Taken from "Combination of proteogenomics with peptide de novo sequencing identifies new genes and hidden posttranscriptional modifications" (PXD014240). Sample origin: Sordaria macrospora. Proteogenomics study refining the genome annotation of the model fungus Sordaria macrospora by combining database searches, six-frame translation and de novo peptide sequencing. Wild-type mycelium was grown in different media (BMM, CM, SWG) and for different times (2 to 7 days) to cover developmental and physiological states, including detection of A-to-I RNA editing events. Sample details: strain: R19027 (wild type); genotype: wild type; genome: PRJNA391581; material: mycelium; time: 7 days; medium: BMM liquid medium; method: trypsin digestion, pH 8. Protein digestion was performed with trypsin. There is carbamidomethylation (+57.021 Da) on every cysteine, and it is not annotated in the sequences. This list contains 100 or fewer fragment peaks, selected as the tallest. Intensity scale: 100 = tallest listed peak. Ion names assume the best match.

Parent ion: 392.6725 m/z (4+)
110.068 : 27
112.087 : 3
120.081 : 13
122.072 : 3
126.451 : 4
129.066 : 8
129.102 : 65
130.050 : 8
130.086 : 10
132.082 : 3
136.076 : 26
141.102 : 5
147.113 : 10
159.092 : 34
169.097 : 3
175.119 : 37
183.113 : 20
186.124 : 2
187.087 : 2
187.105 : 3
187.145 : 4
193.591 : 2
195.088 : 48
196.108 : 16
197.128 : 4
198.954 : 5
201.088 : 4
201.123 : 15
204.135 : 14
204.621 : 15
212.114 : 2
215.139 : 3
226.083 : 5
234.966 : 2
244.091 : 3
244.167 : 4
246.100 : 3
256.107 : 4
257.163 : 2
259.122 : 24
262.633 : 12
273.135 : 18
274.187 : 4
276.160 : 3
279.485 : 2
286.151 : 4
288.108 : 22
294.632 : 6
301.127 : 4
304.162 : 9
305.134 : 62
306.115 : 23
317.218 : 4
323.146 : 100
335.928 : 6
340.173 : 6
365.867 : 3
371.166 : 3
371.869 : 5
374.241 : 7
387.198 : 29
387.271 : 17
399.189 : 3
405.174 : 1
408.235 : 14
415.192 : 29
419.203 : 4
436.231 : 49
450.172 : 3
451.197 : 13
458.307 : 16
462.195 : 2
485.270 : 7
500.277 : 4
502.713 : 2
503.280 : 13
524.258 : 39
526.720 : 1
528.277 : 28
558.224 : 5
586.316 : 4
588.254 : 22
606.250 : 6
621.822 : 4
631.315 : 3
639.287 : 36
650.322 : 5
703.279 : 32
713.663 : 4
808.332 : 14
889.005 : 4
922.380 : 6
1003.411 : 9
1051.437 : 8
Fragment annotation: 175.119 (y1+) | 304.162 (y2+) | 451.197 (y3+) | 588.254 (y4+) | 294.632 (y4++) | 703.279 (y5+) | 1003.411 (y7+) | 195.088 (b2+) | 323.146 (b3+) | 436.231 (b4+) | 286.151 (y2-H2O+) | 387.198 (y3-CH4SO+) | 524.258 (y4-CH4SO+) | 262.633 (y4-CH4SO++) | 639.287 (y5-CH4SO+) | 305.134 (b3-H2O+) | 306.115 (b3-NH3+) | 419.203 (b4-NH3+) | 408.235 (a4+) | 112.087 (imm(R-NH3)) | 159.092 (imm(W))
Peptide call: HGQIENWDHM[Oxidation]ER
How sure: very strong, 99%
Runners-up: nothing close
Calculated monoisotopic mass: 1566.6634 Da; Error: -1.6 ppm; Matched intensity: 49%; Cleavages seen: 9 of 11; Taxon: Sordaria macrospora; Observed mass: 1566.661 Da; Residues the ladder does not order: H1-G2, N6-W7